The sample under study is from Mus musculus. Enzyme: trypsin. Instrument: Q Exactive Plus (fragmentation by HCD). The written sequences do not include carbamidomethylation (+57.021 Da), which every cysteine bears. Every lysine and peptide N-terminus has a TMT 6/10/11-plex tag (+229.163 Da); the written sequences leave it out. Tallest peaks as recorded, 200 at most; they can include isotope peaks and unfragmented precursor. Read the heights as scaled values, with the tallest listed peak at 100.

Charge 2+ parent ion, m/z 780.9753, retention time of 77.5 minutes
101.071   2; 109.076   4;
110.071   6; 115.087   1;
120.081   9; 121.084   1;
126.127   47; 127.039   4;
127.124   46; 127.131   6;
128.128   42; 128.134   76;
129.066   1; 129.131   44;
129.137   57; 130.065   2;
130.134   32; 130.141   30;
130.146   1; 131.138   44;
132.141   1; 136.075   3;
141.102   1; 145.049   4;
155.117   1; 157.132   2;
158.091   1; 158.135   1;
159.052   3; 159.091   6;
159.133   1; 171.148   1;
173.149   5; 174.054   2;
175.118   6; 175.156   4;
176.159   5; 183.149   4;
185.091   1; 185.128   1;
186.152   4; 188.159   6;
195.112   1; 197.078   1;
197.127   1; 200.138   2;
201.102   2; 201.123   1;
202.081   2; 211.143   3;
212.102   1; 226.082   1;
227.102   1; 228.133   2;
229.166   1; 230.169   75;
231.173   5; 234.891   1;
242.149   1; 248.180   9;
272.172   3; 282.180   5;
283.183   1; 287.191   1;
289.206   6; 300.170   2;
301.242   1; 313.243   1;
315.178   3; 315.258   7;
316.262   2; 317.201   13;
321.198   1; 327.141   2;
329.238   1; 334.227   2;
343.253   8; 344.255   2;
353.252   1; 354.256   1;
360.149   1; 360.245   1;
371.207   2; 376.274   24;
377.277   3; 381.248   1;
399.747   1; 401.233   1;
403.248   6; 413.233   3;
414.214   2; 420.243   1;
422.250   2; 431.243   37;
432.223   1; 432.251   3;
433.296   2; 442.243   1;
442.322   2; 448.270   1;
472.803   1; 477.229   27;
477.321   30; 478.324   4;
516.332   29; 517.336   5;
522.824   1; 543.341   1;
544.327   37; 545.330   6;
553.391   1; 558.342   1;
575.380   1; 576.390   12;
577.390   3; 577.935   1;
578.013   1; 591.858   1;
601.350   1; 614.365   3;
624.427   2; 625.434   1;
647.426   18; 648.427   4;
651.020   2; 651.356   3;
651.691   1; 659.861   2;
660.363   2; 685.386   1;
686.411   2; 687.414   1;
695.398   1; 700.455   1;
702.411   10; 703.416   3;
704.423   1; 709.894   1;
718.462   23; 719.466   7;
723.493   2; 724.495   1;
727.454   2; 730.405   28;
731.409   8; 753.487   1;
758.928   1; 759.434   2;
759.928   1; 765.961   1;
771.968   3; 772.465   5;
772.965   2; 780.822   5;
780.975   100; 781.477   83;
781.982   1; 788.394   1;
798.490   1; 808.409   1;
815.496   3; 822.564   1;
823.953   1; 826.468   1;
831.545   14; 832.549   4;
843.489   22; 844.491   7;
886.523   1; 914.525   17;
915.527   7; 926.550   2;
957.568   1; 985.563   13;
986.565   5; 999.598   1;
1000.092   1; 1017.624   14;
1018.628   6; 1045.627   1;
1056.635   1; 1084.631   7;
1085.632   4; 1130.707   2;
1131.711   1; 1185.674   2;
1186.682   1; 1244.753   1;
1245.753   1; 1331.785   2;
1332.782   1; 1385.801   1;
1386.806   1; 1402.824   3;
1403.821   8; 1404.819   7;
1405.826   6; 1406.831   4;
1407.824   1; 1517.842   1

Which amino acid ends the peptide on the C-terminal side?
It is lysine (K).

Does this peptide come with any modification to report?
The answer is no.

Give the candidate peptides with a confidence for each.
- SNIWLAAVTK - 0.99

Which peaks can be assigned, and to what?
126.127 (reporter), 127.124 (reporter), 127.131 (reporter), 128.128 (reporter), 128.134 (reporter), 129.131 (reporter), 129.137 (reporter), 130.134 (reporter), 130.141 (reporter), 130.146 (reporter), 131.138 (reporter), 132.141 (reporter iso1), 157.132 (int(LA-CO)), 159.091 (W immonium), 185.128 (int(LA)), 200.138 (int(NI-CO)), 201.123 (int(VT)), 228.133 (int(NI)), 230.169 (cleaved tag), 231.173 (cleaved tag iso1), 242.149 (int(AAV)), 272.172 (int(IW-CO)), 289.206 (a1), 300.170 (int(IW)), 317.201 (b1), 371.207 (int(WLA)), 376.274 (y1), 377.277 (y1 iso1), 403.248 (a2), 413.233 (b2-H2O), 414.214 (b2-NH3), 431.243 (b2), 432.251 (b2 iso1), 442.243 (int(WLAA)), 477.321 (y2), 478.324 (y2 iso1), 516.332 (a3), 517.336 (a3 iso1), 544.327 (b3), 545.330 (b3 iso1), 576.390 (y3), 577.390 (y3 iso1), 614.365 (y9-NH3++), 647.426 (y4), 648.427 (y4 iso1), 700.455 (y5-H2O), 702.411 (a4), 703.416 (a4 iso1), 704.423 (a4 iso2), 718.462 (y5), 719.466 (y5 iso1), 730.405 (b4), 731.409 (b4 iso1), 771.968 (parent-H2O++), 772.465 (parent-NH3++), 772.965 (parent-NH3++ iso1), 780.975 (parent++), 781.477 (parent++ iso1), 781.982 (parent++ iso2), 815.496 (a5), 826.468 (b5-NH3), 831.545 (y6), 832.549 (y6 iso1), 843.489 (b5), 844.491 (b5 iso1), 914.525 (b6), 915.527 (b6 iso1), 957.568 (a7), 985.563 (b7), 986.565 (b7 iso1), 1017.624 (y7), 1018.628 (y7 iso1), 1056.635 (a8), 1084.631 (b8), 1085.632 (b8 iso1), 1130.707 (y8), 1131.711 (y8 iso1), 1185.674 (b9), 1186.682 (b9 iso1), 1244.753 (y9), 1245.753 (y9 iso1)

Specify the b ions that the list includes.
b1, b2, b3, b4, b5, b6, b7, b8 and b9.

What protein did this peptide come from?
AP-2 complex subunit mu (Ap2m1, P84091), residues 61 to 70.

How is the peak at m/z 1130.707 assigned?
m/z 1130.707 represents y8, namely the last 8 residues (IWLAAVTK), charge 1+.

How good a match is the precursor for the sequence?
The calculated m/z comes out at 780.9793, for an error of -5.2 ppm.